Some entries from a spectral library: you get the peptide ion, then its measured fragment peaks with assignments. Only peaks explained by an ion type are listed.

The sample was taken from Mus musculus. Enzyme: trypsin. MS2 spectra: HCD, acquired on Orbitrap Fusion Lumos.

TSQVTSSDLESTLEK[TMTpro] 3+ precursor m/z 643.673
101.071	16	immonium Q
102.055	10	immonium E
161.092	8	a2
171.076	5	b2-H2O
187.144	7	int. TL-CO
189.087	6	b2
201.124	5	int. VT
215.139	8	int. TL
243.134	7	int. LE
281.680	6	y2-H2O^2+
299.135	8	b3-H2O
305.215	16	intact tag
317.146	13	b3
391.146	5	int. TSSD
416.215	12	b4
451.321	73	y1
517.262	6	b5
562.353	16	y2-H2O
580.364	100	y2
693.448	26	y3
794.495	7	y4
806.355	15	b8
881.528	12	y5
919.438	6	b9
ID confidence: 0.99

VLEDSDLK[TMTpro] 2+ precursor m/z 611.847
185.165	76	a2
203.066	5	int. DS
213.160	40	b2
215.139	9	int. LE-CO
227.067	7	int. ED-H2O
243.134	12	int. LE
245.077	6	int. ED
305.215	7	intact tag
342.203	5	b3
358.161	8	int. LED
447.137	5	int. EDSD
451.320	100	y1
564.405	53	y2
679.432	27	y3
766.464	34	y4
863.482	5	y5-H2O
881.492	39	y5
992.524	10	y6-H2O
1010.534	30	y6
ID confidence: 0.99